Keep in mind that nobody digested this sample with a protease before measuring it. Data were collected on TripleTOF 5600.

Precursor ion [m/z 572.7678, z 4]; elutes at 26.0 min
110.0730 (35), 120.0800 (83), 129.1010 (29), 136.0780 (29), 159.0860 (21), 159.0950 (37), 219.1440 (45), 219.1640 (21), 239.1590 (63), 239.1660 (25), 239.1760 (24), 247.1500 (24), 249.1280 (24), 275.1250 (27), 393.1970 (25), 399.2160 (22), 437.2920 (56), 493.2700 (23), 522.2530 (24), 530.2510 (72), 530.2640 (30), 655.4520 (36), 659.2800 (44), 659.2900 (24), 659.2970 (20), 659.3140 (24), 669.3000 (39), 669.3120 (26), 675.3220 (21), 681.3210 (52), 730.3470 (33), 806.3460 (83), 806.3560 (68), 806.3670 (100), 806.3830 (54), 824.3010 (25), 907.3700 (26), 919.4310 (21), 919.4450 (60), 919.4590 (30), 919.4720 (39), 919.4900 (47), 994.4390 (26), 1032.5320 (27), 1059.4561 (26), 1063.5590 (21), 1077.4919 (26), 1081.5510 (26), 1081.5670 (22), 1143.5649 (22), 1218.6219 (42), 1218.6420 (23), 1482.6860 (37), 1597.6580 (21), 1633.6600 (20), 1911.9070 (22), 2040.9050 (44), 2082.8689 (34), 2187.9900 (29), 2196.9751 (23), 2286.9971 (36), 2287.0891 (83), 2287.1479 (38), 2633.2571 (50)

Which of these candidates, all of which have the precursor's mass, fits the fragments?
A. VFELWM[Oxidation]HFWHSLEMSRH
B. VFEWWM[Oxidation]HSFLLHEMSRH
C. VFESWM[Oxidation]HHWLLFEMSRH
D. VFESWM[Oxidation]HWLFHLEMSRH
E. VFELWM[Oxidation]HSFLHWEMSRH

C = VFESWM[Oxidation]HHWLLFEMSRH. Matched b and y ions per candidate: 6 for A, 6 for B, 11 for C, 6 for D and 6 for E.

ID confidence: high
Explained peaks: 110.0730: immonium H; 120.0800: immonium F; 219.1440: a2+; 247.1500: b2+; 399.2160: y3+; 530.2510: y4+; 659.2900: y5+; 669.3120: y10-H2O++; 681.3210: y15+++; 730.3470: y16+++; 806.3560: y6+; 806.3830: b12-H2O++; 919.4450: y7+; 1032.5320: y8+; 1218.6219: y9+; 1482.6860: b11+